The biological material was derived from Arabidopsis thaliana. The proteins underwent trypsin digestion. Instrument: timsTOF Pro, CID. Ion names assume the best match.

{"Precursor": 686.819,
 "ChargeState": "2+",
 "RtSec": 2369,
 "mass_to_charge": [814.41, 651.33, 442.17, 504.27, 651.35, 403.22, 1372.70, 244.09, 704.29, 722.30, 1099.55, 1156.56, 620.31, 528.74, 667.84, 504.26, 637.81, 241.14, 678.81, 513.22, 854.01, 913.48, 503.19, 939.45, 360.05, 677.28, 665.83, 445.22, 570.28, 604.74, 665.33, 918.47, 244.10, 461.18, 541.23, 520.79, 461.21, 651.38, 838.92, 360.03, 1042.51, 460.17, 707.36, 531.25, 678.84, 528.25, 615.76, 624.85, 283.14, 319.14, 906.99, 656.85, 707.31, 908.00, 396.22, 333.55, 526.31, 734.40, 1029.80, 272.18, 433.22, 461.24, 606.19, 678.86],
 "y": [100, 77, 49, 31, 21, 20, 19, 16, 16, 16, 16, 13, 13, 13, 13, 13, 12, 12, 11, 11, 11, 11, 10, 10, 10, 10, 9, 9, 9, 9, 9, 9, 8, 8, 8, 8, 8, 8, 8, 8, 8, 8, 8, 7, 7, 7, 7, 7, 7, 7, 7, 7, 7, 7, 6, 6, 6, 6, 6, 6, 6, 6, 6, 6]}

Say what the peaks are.
272.18 (y2), 403.22 (y3), 504.26 (y4), 651.33 (y5), 814.41 (y6), 913.48 (y7), 1042.51 (y8), 1099.55 (y9), 1156.56 (y10), 460.17 (b5), 722.30 (b7), 442.17 (b5-H2O), 541.23 (b6-H2O), 704.29 (b7-H2O)

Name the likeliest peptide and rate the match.
#1 ESGGEVYFTMPR [99%]

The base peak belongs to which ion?
Peak at m/z 814.41, assigned y6: the last 6 residues (YFTMPR), charge 1+.